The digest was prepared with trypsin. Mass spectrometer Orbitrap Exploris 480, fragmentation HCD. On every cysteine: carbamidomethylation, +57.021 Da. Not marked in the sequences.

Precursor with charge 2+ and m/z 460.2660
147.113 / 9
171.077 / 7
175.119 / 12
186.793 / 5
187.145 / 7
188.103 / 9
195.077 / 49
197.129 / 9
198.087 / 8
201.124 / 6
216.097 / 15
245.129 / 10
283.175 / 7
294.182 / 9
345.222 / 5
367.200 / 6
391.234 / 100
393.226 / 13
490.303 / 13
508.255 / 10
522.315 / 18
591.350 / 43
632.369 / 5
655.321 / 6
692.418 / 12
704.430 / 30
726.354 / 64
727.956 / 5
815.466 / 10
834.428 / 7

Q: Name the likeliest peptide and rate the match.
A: NTITVPFK, 0.99

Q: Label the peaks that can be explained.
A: 147.113 -> y1 | 188.103 -> a2 | 197.129 -> int(VP) | 198.087 -> b2-H2O | 201.124 -> int(TV) | 216.097 -> b2 | 245.129 -> int(PF) | 294.182 -> y2 | 391.234 -> y3 | 490.303 -> y4 | 591.350 -> y5 | 704.430 -> y6

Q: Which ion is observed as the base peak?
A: You are looking at y3 at m/z 391.234, which corresponds to the last 3 residues (PFK), charge 1+.

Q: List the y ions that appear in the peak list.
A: y1, y2, y3, y4, y5 and y6.

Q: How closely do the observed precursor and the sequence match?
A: Against the calculated m/z of 460.2660, the error is 0.0 ppm.